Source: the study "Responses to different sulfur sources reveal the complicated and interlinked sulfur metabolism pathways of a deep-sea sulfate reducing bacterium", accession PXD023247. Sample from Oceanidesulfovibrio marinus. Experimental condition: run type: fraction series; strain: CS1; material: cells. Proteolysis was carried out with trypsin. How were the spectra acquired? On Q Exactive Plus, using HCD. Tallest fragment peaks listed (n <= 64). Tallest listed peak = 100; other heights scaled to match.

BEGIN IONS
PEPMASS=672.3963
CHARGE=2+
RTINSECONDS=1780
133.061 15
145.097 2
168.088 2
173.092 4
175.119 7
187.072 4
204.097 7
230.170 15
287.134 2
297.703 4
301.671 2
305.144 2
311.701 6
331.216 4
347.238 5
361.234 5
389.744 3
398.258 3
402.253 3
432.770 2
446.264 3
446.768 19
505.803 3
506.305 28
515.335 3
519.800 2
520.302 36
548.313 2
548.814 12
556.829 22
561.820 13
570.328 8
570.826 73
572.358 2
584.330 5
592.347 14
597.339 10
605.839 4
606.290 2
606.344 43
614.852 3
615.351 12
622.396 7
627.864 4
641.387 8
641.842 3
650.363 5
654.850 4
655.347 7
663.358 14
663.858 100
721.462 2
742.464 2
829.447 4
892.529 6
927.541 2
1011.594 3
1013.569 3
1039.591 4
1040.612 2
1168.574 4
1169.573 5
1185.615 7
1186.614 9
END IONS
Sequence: [TMT6plex]-TALGVAAGGLER
Estimated probability: 0.90
Modified residues: a TMT 6/10/11-plex tag on the N-terminus | Calculated mass: 1342.7772 Da | Matched intensity: 9% | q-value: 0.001 | Protein: Adenylosuccinate lyase (DQK91_03255, A0A6P1ZMV8) | Taxon: Oceanidesulfovibrio marinus | Precursor neutral mass: 1342.778 Da | Specificity: one end was not made by the enzyme
What each peak is: 230.170 = tag ion; 655.347 = y7-H2O; 175.119 = y1; 331.216 = b1; 829.447 = y9; 402.253 = b2; 515.335 = b3; 1013.569 = y11; 572.358 = b4; 927.541 = b9; 287.134 = y2-NH3; 742.464 = b6